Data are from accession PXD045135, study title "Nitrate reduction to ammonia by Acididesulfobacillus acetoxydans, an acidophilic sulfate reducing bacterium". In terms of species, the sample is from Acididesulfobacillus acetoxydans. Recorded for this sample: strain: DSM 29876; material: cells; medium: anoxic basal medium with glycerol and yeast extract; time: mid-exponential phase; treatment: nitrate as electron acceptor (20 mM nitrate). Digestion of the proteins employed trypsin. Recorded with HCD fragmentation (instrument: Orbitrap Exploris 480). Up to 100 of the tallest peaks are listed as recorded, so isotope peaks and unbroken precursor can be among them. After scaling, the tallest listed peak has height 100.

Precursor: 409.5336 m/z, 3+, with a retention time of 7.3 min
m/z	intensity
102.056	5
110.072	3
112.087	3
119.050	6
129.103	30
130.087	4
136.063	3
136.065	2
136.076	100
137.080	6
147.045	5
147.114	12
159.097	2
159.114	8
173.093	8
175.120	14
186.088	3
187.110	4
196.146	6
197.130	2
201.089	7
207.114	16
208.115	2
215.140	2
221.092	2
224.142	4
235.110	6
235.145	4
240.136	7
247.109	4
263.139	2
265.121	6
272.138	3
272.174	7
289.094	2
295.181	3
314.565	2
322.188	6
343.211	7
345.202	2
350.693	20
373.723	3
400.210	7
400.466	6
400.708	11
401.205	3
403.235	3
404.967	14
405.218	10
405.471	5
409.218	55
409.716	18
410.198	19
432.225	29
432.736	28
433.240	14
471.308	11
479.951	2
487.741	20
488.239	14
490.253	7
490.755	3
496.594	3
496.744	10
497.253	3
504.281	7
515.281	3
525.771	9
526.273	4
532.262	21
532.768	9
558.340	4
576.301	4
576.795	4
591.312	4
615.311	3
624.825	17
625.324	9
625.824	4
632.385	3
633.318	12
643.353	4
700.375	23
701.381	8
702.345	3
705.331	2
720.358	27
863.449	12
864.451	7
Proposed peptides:
1. YAEYGGDKAPR | 99%
Modified residues: none
Formula: C54H79N15O18
Bond coverage: 9 of 10
From protein: Fumarate reductase/succinate dehydrogenase flavoprotein domain protein (DEACI_3800, A0A8S0Y4W5)
Position in protein: 282-292
Taxon: Acididesulfobacillus acetoxydans
Order not shown by the fragments: G6-D7
Matched peaks: imm. E (102.056), imm. R-NH3 (112.087), imm. Y (136.076), imm. Y iso1 (137.080), int AE-CO (173.093), y1 (175.120), int AE (201.089), a2 (207.114), int YG (221.092), b2 (235.110), y2 (272.174), y6(2+) (322.188), y3 (343.211), y7(2+) (350.693), y8(2+) (432.225), y4 (471.308), y9-H2O(2+) (487.741), y9-H2O(2+) iso1 (488.239), y9(2+) (496.744), y10(2+) (532.262), y10(2+) iso1 (532.768), y6 (643.353), y7 (700.375), y7 iso1 (701.381), y8 (863.449), y8 iso1 (864.451)